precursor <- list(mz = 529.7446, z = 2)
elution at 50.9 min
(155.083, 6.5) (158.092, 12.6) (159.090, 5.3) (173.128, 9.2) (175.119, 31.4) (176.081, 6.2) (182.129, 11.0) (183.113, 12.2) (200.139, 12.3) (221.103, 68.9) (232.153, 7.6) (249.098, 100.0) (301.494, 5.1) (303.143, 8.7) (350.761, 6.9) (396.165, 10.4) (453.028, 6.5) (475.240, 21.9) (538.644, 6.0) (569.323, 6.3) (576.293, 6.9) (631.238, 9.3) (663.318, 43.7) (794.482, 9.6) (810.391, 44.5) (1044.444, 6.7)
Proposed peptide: (pyro)-QHFSTGGWR [99%]
Molecular formula: C48H63N15O13; Calculated monoisotopic mass: 1057.4730 Da; Explained intensity: 73%; Bonds covered: 5 of 8; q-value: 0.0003; Organism: Homo sapiens; Measured neutral mass: 1057.475 Da
Identified fragments:
  158.092 y1-17
  159.090 imm W
  175.119 y1
  221.103 a2
  249.098 b2
  396.165 b3
  475.240 y4
  576.293 y5
  663.318 y6
  810.391 y7

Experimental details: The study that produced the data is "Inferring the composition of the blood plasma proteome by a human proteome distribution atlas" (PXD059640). The sample was prepared from Homo sapiens. Protease for the digest: trypsin. Fragmentation: HCD; instrument: Q Exactive.